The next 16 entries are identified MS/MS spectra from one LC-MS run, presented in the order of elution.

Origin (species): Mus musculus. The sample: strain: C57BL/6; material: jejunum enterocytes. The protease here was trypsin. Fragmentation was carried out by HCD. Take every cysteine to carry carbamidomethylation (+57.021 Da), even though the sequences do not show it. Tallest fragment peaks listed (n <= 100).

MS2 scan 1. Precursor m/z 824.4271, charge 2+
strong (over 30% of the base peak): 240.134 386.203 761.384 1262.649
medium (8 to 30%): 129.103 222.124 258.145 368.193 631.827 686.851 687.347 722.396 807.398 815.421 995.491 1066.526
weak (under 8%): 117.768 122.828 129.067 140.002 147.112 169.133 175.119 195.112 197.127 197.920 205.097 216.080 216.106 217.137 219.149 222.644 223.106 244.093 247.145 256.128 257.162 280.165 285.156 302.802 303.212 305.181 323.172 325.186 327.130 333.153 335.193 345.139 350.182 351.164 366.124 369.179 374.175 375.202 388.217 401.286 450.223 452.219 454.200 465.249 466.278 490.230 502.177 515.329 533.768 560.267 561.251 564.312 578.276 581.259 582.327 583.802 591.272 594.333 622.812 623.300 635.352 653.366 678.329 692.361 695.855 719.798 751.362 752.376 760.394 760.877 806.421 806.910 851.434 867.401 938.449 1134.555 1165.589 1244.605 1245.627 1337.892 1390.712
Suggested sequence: EKQPVAGSEGAQYRK
Reliability: 99%
Fragment ions: 1262.649 -> y12; 386.203 -> b3; 240.134 -> b2-H2O; 995.491 -> y9; 1066.526 -> y10; 815.421 -> prec-H2O^2+; 687.347 -> y13-NH3^2+; 368.193 -> b3-H2O; 258.145 -> b2; 631.827 -> y12^2+; 686.851 -> y13-H2O^2+; 129.103 -> y1-H2O; 722.396 -> y6; 695.855 -> y13^2+; 369.179 -> b3-NH3; 1390.712 -> y13; 1165.589 -> y11; 582.327 -> b5; 653.366 -> b6; 851.434 -> y7; 169.133 -> internal PV-CO; 564.312 -> b5-H2O; 533.768 -> y10^2+; 622.812 -> y12-H2O^2+; 635.352 -> b6-H2O; 1245.627 -> y12-NH3; 466.278 -> y3; 257.162 -> internal KQ; 197.127 -> internal PV; 751.362 -> b14^2+; 345.139 -> internal AGSE; 325.186 -> internal QPV; 147.112 -> y1; 692.361 -> b7-H2O; 465.249 -> b4-H2O; 594.333 -> y4; 303.212 -> y2; 129.067 -> internal AG

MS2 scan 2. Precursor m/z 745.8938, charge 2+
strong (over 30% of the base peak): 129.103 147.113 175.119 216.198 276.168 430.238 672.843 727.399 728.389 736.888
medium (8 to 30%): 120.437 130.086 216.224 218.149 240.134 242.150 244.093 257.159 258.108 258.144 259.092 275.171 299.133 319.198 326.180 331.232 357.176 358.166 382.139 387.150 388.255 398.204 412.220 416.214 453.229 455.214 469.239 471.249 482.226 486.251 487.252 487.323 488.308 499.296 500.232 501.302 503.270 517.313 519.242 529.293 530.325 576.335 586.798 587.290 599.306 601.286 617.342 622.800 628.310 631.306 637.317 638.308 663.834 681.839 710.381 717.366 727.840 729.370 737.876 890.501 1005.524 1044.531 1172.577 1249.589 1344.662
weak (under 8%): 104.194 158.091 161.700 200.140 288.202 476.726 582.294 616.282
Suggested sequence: KLEDDRSSLQTAK
Reliability: 99%
Fragment ions: 129.103 -> y1-H2O; 147.113 -> y1; 672.843 -> b12^2+; 430.238 -> y4-NH3; 736.888 -> prec-H2O^2+; 637.317 -> b11^2+; 416.214 -> internal SSLQ; 218.149 -> y2; 681.839 -> y12^2+; 319.198 -> y3; 1172.577 -> b10; 628.310 -> b11-H2O^2+; 663.834 -> b12-H2O^2+; 1005.524 -> y9; 586.798 -> b10^2+; 601.286 -> b5; 1249.589 -> y11; 130.086 -> y1-NH3; 1344.662 -> b12; 1044.531 -> b9; 890.501 -> y8; 717.366 -> y7-NH3; 503.270 -> y9^2+; 486.251 -> b4; 200.140 -> y2-H2O

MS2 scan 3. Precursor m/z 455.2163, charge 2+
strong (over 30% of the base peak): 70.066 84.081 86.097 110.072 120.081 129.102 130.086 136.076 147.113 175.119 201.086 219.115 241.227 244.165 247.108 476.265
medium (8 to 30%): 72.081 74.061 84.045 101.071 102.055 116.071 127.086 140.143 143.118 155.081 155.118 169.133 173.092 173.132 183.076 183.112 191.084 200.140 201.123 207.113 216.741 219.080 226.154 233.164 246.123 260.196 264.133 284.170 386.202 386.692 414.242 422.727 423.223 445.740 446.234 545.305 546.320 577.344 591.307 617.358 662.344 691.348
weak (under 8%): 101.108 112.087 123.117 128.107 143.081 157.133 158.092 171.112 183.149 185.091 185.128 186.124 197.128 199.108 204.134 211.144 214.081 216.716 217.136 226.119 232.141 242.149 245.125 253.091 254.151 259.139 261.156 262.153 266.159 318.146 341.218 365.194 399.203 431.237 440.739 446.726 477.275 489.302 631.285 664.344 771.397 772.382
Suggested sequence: M[+15.9949]ASQPFGR
Reliability: 90%
Fragment ions: 120.081 -> imm. F; 175.119 -> y1; 476.265 -> y4; 70.066 -> imm. P; 191.084 -> a2; 219.080 -> b2; 84.045 -> imm. Q-NH3; 101.071 -> imm. Q; 691.348 -> y6; 155.081 -> b2-CH4SO; 158.092 -> y1-NH3; 112.087 -> imm. R-NH3; 232.141 -> y2

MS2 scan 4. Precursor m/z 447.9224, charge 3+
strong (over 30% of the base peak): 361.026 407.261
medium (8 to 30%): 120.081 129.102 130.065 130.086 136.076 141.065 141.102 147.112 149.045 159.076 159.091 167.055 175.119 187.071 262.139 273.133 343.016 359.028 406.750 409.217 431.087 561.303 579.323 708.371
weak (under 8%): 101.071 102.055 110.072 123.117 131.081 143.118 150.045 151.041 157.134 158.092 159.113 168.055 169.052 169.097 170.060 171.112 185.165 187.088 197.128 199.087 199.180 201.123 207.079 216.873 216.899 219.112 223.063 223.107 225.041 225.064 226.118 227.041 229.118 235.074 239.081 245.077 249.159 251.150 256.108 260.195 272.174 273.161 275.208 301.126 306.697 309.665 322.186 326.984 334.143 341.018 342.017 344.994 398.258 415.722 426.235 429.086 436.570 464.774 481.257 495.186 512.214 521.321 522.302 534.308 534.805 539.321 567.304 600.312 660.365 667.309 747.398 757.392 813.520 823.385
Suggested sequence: NWLDPAKEIKK
Reliability: 99%
Fragment ions: 407.261 -> y7^2+; 129.102 -> y1-H2O; 147.112 -> y1; 273.133 -> a2; 130.086 -> y1-NH3; 159.091 -> imm. W; 521.321 -> y9^2+; 813.520 -> y7; 464.774 -> y8^2+; 398.258 -> y7-H2O^2+; 102.055 -> imm. E; 301.126 -> b2; 512.214 -> b4-NH3; 275.208 -> y2

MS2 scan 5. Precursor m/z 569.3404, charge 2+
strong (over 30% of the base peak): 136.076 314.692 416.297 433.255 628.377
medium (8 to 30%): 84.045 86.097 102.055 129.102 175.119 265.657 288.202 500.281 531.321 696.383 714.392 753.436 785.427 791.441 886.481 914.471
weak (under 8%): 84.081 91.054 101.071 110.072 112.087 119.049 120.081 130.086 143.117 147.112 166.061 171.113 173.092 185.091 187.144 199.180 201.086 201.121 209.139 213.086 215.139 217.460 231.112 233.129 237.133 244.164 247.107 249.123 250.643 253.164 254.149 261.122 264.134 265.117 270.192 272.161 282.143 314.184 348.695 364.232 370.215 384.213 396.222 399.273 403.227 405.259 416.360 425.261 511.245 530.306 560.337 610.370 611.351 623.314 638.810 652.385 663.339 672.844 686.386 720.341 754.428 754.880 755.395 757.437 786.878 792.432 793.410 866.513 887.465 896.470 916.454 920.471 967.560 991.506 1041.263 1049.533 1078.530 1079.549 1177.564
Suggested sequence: VATITNIHLR
Reliability: 90%
Fragment ions: 288.202 -> y2; 696.383 -> b7-NH3; 86.097 -> imm. L/I; 753.436 -> y6; 175.119 -> y1; 171.113 -> b2; 110.072 -> imm. H; 143.117 -> a2; 272.161 -> b3; 967.560 -> y8; 425.261 -> y3; 652.385 -> y5; 254.149 -> b3-H2O; 112.087 -> imm. R-NH3; 866.513 -> y7; 560.337 -> prec-H2O^2+; 244.164 -> a3
Probable second peptide in the scan: RLYPPSAEYPDLRK [z=3] - 147.112 -> y1; 270.192 -> b2; 416.297 -> y3; 433.255 -> b3; 530.306 -> b4; 531.321 -> y4; 628.377 -> y5; 714.392 -> b6; 785.427 -> b7; 791.441 -> y6; 914.471 -> b8

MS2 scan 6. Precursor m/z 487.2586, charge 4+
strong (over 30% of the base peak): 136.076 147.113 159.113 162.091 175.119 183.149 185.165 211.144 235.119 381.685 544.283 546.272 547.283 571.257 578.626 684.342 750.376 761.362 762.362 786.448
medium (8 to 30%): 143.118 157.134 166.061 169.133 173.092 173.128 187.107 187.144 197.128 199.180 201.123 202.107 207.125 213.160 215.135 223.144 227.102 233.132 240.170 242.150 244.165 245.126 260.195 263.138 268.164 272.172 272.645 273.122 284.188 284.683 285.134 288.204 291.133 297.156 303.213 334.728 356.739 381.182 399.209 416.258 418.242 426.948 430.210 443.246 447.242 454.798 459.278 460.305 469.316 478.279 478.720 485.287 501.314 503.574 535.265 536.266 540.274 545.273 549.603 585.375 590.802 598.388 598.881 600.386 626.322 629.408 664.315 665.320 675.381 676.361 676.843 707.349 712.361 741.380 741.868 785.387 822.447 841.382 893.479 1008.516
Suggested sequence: VIPHFTATADAFKEDRK
Reliability: 99%
Fragment ions: 185.165 -> a2; 750.376 -> y13^2+; 546.272 -> y14^3+; 578.626 -> y15^3+; 147.113 -> y1; 547.283 -> y4; 676.843 -> y12^2+; 447.242 -> y7^2+; 213.160 -> b2; 675.381 -> y5; 626.322 -> y11^2+; 540.274 -> y9^2+; 303.213 -> y2; 418.242 -> y3; 822.447 -> y6; 215.135 -> b4-H2O^2+; 1008.516 -> y8; 741.380 -> y13-H2O^2+; 590.802 -> y10^2+; 741.868 -> y13-NH3^2+; 893.479 -> y7

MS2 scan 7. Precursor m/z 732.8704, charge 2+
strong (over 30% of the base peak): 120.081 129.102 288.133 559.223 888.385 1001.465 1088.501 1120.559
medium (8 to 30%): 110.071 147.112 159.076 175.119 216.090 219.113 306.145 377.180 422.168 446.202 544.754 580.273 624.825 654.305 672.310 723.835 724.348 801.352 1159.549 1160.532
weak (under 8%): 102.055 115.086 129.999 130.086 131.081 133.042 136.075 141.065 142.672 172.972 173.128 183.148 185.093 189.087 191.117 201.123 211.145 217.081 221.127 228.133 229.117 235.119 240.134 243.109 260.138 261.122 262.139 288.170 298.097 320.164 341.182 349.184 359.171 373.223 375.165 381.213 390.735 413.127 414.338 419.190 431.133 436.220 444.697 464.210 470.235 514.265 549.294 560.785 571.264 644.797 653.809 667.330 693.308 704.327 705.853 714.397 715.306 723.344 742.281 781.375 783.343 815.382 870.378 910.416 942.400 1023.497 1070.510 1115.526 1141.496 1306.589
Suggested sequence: SEKPLEDLTGGYR
Reliability: 90%
Fragment ions: 1120.559 -> y10; 175.119 -> y1; 724.348 -> prec-NH3^2+; 624.825 -> y11^2+; 910.416 -> y8; 136.075 -> imm. Y; 189.087 -> a2; 560.785 -> y10^2+; 667.330 -> b6-NH3; 781.375 -> y7; 1070.510 -> b10; 217.081 -> b2; 1023.497 -> y9; 102.055 -> imm. E
Probable second peptide in the scan: GTFASLSELHCDK [z=2] - 147.112 -> y1; 159.076 -> b2; 262.139 -> y2; 306.145 -> b3; 377.180 -> b4; 422.168 -> y3; 464.210 -> b5; 559.223 -> y4; 672.310 -> y5; 801.352 -> y6; 888.385 -> y7; 1001.465 -> y8; 1088.501 -> y9

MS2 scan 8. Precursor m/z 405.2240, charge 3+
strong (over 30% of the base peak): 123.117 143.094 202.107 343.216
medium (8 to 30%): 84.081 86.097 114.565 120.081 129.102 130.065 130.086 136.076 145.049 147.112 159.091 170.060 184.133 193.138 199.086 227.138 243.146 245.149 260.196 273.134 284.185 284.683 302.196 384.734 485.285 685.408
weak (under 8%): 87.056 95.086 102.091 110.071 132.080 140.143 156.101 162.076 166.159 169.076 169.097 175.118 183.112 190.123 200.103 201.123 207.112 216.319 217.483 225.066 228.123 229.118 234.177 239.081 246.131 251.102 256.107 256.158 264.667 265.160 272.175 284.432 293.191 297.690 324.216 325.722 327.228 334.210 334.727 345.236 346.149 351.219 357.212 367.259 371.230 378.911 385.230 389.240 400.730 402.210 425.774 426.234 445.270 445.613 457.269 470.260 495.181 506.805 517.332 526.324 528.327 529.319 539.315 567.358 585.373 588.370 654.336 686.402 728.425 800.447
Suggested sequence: NWLDPAKEIK
Reliability: 90%
Fragment ions: 343.216 -> y6^2+; 129.102 -> y1-H2O; 86.097 -> imm. L/I; 84.081 -> imm. K-NH3; 147.112 -> y1; 130.086 -> y1-NH3; 273.134 -> a2; 260.196 -> y2; 159.091 -> imm. W; 588.370 -> y5; 334.210 -> y6-H2O^2+; 87.056 -> a1; 517.332 -> y4; 371.230 -> y3-H2O; 400.730 -> y7^2+; 800.447 -> y7; 389.240 -> y3; 457.269 -> y8^2+

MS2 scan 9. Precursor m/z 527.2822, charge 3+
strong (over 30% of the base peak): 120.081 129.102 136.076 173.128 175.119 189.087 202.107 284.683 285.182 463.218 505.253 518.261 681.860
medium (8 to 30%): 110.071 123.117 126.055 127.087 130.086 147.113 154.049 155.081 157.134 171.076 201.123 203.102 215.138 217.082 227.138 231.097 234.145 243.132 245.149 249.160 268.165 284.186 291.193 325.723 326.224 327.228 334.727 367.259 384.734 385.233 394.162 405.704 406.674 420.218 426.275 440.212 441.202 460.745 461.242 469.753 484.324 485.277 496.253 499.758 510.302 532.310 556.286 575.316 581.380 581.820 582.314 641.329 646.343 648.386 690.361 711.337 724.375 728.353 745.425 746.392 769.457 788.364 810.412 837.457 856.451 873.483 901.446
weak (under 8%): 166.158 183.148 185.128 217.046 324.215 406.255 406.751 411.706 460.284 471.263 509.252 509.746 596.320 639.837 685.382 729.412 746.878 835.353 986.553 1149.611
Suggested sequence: SLTEYLQNVEQKK
Reliability: 99%
Fragment ions: 173.128 -> a2; 136.076 -> imm. Y; 129.102 -> y1-H2O; 201.123 -> b2; 147.113 -> y1; 690.361 -> y11^2+; 745.425 -> y6; 485.277 -> y8-NH3^2+; 394.162 -> internal TEY; 130.086 -> y1-NH3; 873.483 -> y7; 575.316 -> y9^2+; 532.310 -> y4; 856.451 -> y7-NH3; 986.553 -> y8; 639.837 -> y10^2+
Probable second peptide in the scan: GPLM[+15.9949]MYISK [z=2] - 155.081 -> b2; 234.145 -> y2; 268.165 -> b3; 641.329 -> y5; 788.364 -> y6; 901.446 -> y7

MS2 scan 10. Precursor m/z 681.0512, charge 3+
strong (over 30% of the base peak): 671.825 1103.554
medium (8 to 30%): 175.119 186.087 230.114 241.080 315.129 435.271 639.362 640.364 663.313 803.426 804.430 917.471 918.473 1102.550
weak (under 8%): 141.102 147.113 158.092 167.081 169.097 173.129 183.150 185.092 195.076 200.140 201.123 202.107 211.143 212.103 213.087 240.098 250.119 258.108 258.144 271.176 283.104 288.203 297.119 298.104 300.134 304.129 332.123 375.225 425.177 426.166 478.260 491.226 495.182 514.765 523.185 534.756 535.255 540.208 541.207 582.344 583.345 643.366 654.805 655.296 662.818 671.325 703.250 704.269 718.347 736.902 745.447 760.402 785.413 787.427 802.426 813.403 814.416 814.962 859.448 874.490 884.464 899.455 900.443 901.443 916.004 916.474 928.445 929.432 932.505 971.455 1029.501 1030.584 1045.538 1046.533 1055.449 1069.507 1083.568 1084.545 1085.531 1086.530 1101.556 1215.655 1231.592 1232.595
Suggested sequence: IPAMTIAKNAGVEGSLIVEK
Reliability: 90%
Fragment ions: 874.490 -> y8; 147.113 -> y1; 745.447 -> y7; 1030.584 -> y10; 916.004 -> y18^2+; 375.225 -> y3; 1215.655 -> y12; 211.143 -> b2; 258.144 -> y2-H2O; 183.150 -> a2; 814.962 -> y16^2+
Probable second peptide in the scan: QEGQNYGFFLR [z=2] - 175.119 -> y1; 258.108 -> b2; 288.203 -> y2; 315.129 -> b3; 435.271 -> y3; 582.344 -> y4; 639.362 -> y5; 802.426 -> y6; 916.474 -> y7; 1101.556 -> y9

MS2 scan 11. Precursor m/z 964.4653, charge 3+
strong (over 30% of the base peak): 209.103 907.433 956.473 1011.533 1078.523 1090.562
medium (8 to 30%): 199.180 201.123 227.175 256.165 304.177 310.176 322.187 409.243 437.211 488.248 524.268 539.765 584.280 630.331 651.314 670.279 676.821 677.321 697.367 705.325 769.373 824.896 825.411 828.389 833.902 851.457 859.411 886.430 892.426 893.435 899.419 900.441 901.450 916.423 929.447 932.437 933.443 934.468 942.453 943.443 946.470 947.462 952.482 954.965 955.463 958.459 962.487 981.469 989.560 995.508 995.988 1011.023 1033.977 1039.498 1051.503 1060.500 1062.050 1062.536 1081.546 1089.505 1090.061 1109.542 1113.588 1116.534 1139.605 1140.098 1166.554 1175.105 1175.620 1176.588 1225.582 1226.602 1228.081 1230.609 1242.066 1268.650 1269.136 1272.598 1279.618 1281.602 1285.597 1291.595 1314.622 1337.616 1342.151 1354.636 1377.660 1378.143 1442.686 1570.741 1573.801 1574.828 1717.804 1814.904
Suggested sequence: HALDFIQHFNEGKEFPPCSIDVYK
Reliability: 99%
Fragment ions: 1078.523 -> y9; 209.103 -> b2; 907.433 -> b15^2+; 825.411 -> b7; 1225.582 -> y10; 981.469 -> y8; 833.902 -> b14^2+; 769.373 -> b13^2+; 539.765 -> y9^2+; 437.211 -> b4; 1342.151 -> y22^2+; 310.176 -> y2; 1377.660 -> y23^2+; 1354.636 -> y11; 670.279 -> internal PPCSID; 697.367 -> b6; 1081.546 -> a9; 958.459 -> prec-H2O^3+; 962.487 -> b8; 995.988 -> b17-NH3^2+; 947.462 -> b16-NH3^2+; 304.177 -> b3-H2O; 824.896 -> b14-H2O^2+; 1285.597 -> y21^2+; 1291.595 -> b22^2+; 524.268 -> y4; 409.243 -> y3; 1242.066 -> b21^2+; 1337.616 -> y11-NH3; 1089.505 -> y18-NH3^2+; 1109.542 -> b9; 584.280 -> b5; 1228.081 -> y20^2+; 705.325 -> b12^2+; 1033.977 -> y17^2+; 677.321 -> b11^2+ M+1; 201.123 -> internal SI; 1060.500 -> y9-H2O; 322.187 -> b3; 676.821 -> b11^2+

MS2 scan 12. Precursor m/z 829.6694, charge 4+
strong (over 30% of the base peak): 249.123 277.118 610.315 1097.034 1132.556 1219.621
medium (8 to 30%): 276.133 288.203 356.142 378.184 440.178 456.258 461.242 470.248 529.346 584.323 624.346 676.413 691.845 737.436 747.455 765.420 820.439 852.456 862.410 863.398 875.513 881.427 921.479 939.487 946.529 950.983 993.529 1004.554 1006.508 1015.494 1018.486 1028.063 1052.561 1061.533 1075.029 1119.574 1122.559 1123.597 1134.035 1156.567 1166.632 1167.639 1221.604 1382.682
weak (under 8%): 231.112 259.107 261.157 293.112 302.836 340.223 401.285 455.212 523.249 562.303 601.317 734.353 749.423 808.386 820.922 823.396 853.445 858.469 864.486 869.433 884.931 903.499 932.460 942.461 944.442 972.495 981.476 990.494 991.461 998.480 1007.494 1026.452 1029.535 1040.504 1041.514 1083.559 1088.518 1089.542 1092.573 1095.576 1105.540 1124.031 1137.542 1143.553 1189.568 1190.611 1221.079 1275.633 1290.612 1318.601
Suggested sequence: ALRDPALDSLAYEYERDGLYEQAFQLLR
Reliability: 99%
Fragment ions: 1097.034 -> y17^2+; 1132.556 -> y18^2+; 1075.029 -> b19^2+; 676.413 -> y5; 939.487 -> b9; 1167.639 -> y9; 1018.486 -> b18^2+; 1015.494 -> y16^2+; 921.479 -> b9-H2O; 875.513 -> y7; 747.455 -> y6; 1123.597 -> b11; 950.983 -> y15^2+; 1156.567 -> b20^2+; 852.456 -> b8; 1004.554 -> y8; 276.133 -> internal FQ; 624.346 -> b6; 461.242 -> b9-H2O^2+; 470.248 -> b9^2+; 1052.561 -> b10; 1006.508 -> y16-H2O^2+; 456.258 -> b4; 737.436 -> b7; 529.346 -> y4; 288.203 -> y2; 562.303 -> b11^2+; 942.461 -> y15-NH3^2+; 293.112 -> internal YE; 401.285 -> y3; 1221.079 -> b21^2+; 1088.518 -> y17-NH3^2+; 869.433 -> y14^2+; 858.469 -> y7-NH3; 932.460 -> b16^2+; 981.476 -> b17-NH3^2+; 1124.031 -> y18-NH3^2+

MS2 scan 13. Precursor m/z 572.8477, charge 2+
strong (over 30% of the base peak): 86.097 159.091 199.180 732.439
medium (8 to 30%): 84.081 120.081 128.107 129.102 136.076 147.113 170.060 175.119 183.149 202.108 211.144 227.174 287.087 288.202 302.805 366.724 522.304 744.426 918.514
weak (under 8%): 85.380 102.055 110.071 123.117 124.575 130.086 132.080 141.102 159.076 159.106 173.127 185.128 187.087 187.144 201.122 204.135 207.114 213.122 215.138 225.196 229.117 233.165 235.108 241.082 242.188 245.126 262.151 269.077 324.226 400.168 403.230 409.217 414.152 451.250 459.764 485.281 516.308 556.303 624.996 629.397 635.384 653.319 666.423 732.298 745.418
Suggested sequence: LLWPLLFSR
Reliability: 99%
Fragment ions: 159.091 -> imm. W; 732.439 -> y6; 86.097 -> imm. L/I; 199.180 -> a2; 120.081 -> imm. F; 175.119 -> y1; 227.174 -> b2; 522.304 -> y4; 366.724 -> y6^2+; 918.514 -> y7; 211.144 -> internal PL; 183.149 -> internal PL-CO; 207.114 -> internal FS-CO; 635.384 -> y5; 516.308 -> y8^2+; 451.250 -> y7-NH3^2+; 245.126 -> y2-NH3; 324.226 -> internal PLL; 409.217 -> y3; 262.151 -> y2; 235.108 -> internal FS; 459.764 -> y7^2+

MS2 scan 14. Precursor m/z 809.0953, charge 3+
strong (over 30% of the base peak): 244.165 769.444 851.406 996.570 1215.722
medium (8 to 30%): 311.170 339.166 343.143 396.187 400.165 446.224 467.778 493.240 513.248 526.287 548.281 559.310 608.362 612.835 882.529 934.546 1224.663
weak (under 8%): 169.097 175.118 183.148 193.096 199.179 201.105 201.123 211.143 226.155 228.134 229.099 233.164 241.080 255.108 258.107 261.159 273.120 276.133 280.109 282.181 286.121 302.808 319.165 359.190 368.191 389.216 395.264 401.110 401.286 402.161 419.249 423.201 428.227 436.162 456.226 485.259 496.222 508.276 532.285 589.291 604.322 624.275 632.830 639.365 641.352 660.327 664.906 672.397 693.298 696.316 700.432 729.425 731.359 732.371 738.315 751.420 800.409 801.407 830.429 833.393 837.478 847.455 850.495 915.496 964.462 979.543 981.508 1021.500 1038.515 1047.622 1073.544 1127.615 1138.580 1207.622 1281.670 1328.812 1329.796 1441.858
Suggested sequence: GSQECFQFILPALPHAIDLLR
Reliability: 99%
Fragment ions: 1215.722 -> y11; 934.546 -> y8; 608.362 -> y11^2+; 467.778 -> y8^2+; 1328.812 -> y12; 664.906 -> y12^2+; 700.432 -> y6; 175.118 -> y1; 419.249 -> y7^2+; 401.286 -> y3; 402.161 -> b4; 1047.622 -> y9; 255.108 -> b3-H2O; 273.120 -> b3; 850.495 -> y15-NH3^2+

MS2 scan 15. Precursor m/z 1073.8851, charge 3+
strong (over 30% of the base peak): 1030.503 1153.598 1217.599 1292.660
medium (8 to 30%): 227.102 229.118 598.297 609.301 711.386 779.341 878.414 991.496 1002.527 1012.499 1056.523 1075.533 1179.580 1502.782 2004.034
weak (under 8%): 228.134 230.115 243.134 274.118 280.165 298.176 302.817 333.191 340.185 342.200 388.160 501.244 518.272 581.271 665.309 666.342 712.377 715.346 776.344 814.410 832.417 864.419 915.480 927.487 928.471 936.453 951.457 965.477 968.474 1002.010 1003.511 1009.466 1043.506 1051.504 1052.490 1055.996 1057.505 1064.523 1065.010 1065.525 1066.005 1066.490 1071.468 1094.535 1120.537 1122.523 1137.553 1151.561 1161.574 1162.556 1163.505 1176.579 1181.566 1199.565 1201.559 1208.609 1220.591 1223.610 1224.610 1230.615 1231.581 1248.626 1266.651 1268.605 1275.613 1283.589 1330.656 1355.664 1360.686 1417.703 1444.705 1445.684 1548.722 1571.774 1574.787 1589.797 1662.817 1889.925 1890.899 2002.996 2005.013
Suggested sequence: DILSSNNQHGILPLSWNIPELVNM[+15.9949]GQWK
Reliability: 99%
Fragment ions: 1217.599 -> y10; 1292.660 -> b12; 1153.598 -> y10-CH4SO; 1179.580 -> b11; 609.301 -> y10^2+; 598.297 -> internal PLSWN; 779.341 -> y6; 1502.782 -> b14; 991.496 -> y8; 1012.499 -> y17-NH3^2+; 229.118 -> b2; 878.414 -> y7; 227.102 -> internal PE; 298.176 -> internal PLS; 1275.613 -> b12-NH3; 280.165 -> internal PLS-H2O; 1066.490 -> b10; 1120.537 -> y9; 388.160 -> internal SWN; 2002.996 -> b18; 1330.656 -> y11; 1009.466 -> b9; 1589.797 -> b15; 340.185 -> internal IPE; 936.453 -> b17-H2O^2+; 1444.705 -> y12; 1161.574 -> b11-H2O; 1199.565 -> y10-H2O; 715.346 -> y6-CH4SO; 1889.925 -> b17; 814.410 -> y7-CH4SO; 342.200 -> b3; 1002.010 -> b18^2+; 501.244 -> y4-NH3; 1162.556 -> b11-NH3; 243.134 -> internal EL; 581.271 -> b11-H2O^2+; 665.309 -> y5; 518.272 -> y4; 228.134 -> internal NI; 333.191 -> y2; 274.118 -> internal SW

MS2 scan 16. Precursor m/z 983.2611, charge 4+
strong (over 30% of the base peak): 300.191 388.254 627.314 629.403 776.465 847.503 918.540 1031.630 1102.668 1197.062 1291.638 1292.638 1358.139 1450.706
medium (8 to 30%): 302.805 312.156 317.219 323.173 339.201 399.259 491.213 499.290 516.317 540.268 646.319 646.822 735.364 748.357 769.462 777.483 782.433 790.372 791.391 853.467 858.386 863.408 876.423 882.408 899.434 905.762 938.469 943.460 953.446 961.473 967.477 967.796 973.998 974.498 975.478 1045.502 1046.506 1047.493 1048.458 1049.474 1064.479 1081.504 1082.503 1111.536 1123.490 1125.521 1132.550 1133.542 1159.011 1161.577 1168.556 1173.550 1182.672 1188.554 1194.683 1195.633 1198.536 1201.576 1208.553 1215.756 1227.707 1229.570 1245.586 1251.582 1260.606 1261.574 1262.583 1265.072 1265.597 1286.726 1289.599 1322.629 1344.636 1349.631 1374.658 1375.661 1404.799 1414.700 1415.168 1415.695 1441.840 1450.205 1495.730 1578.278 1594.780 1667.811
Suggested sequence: SVLVTTGFPTHFNHEPPEETDGPPGAIALAAFLQALGK
Reliability: 90%
Fragment ions: 918.540 -> y9; 847.503 -> y8; 1358.139 -> b26^2+; 776.465 -> y7; 1031.630 -> y10; 1450.706 -> b28^2+ M+1; 1102.668 -> y11; 300.191 -> b3; 1197.062 -> b22^2+; 388.254 -> y4; 629.403 -> y6; 1667.811 -> b15; 1450.205 -> b28^2+; 516.317 -> y5; 1168.556 -> b21^2+; 1322.629 -> b25^2+; 1414.700 -> b27^2+; 399.259 -> b4; 1349.631 -> b26-NH3^2+; 769.462 -> y16^2+; 1245.586 -> b23^2+; 1188.554 -> b22-NH3^2+; 317.219 -> y3; 905.762 -> b26^3+; 499.290 -> y5-NH3; 1215.756 -> y12; 943.460 -> b27^3+; 323.173 -> internal PPGA
Probable second peptide in the scan: VGNIEYFGMGGYYGFPLQYYPYYGK [z=3] - 627.314 -> y5; 953.446 -> y7; 1081.504 -> y8; 1291.638 -> y10; 1495.730 -> y12